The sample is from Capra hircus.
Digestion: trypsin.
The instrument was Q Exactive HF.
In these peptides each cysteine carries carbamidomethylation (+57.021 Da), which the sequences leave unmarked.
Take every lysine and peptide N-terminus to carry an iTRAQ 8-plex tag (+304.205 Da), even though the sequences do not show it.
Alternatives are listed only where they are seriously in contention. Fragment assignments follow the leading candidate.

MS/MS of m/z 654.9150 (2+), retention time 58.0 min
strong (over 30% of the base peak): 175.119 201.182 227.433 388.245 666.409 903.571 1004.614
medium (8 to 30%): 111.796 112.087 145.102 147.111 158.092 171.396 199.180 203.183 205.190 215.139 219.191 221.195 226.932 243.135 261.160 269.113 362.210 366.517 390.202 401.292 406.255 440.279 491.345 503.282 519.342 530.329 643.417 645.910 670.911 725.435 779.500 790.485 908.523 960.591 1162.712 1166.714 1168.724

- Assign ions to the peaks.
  {"175.119": "y1", "401.292": "y3", "530.329": "y4", "643.417": "y5", "790.485": "y6", "903.571": "y7", "406.255": "b1", "519.342": "b2", "666.409": "b3", "779.500": "b4", "908.523": "b5", "158.092": "y1-NH3", "491.345": "a2", "645.910": "parent-H2O 2+", "390.202": "int(FLE)", "503.282": "int(LFLE)", "112.087": "imm. R-NH3"}

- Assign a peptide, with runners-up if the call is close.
  * TLFLELIR (0.99)

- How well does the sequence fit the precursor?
  The calculated value is m/z 654.9133, and the resulting error is +2.6 ppm.

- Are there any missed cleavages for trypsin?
  Zero missed sites.

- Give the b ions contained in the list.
  b1, b2, b3, b4 and b5.